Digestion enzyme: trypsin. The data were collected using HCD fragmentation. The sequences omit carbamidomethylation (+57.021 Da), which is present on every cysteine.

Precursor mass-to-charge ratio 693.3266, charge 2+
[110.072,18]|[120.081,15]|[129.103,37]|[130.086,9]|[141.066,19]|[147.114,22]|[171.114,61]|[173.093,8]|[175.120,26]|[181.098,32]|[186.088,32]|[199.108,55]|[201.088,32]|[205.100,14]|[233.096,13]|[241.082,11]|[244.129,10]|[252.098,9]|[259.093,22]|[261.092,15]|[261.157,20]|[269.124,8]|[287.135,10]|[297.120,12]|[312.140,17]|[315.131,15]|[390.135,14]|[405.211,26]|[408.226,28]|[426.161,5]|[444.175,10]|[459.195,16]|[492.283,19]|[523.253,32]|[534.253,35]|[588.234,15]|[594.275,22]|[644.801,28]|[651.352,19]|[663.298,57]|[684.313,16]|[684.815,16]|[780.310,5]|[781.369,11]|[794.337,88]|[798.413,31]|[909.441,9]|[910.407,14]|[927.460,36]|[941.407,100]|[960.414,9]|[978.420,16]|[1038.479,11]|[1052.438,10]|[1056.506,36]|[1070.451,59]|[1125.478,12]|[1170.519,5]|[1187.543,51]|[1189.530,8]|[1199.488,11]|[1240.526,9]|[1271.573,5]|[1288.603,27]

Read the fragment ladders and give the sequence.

Given a precursor m/z of 693.3266 and a charge of 2+, the neutral mass equals 1384.639 Da.

Reading the y ions from the C-terminus, with water plus a proton (19.018) as the start:
y1 147.114: +128.096 = K
y2 261.157: +114.043 = N
y3 408.226: +147.069 = F
y4 523.253: +115.027 = D
y5 651.352: +128.099 = K
y6 798.413: +147.061 = F
y7 927.460: +129.047 = E
y8 1056.506: +129.046 = E
y9 1187.543: +131.037 = M
y10 1288.603: +101.060 = T
Subtract the last y ion from the whole peptide (MH+): 97.04 = P

The b series is read from the N-terminus and starts from a proton (1.007):
b2 199.108: +198.101 = a gap that fits P + T (order open)
b4 459.195: +260.087 = a gap that fits E + M (order open)
b5 588.234: +129.039 = E
b? 978.420: +390.186 = a gap of unknown composition
Remainder from the last b ion to MH+ minus water: 389.22 = a gap of unknown composition

Matched to PTMEEFKDFNK, 1384.633 Da calc.

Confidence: 99%
Marked peaks: 171.114: a2 | 199.108: b2 | 1187.543: y9 | 129.103: y1-H2O | 927.460: y7 | 1056.506: y8 | 523.253: y4 | 181.098: b2-H2O | 798.413: y6 | 408.226: y3 | 644.801: y10++ | 1288.603: y10 | 147.114: y1 | 259.093: int(EE) | 594.275: y9++ | 261.157: y2 | 651.352: y5 | 312.140: b3-H2O | 684.815: p-NH3++ | 978.420: b8 | 459.195: b4 | 684.313: p-H2O++ | 261.092: int(ME) | 588.234: b5 | 120.081: imm F | 390.135: int(MEE) | 205.100: int(TM-CO) | 233.096: int(TM) | 241.082: int(EE-H2O) | 1038.479: y8-H2O | 244.129: y2-NH3 | 960.414: b8-H2O | 909.441: y7-H2O | 130.086: y1-NH3 | 1271.573: y10-NH3 | 1170.519: y9-NH3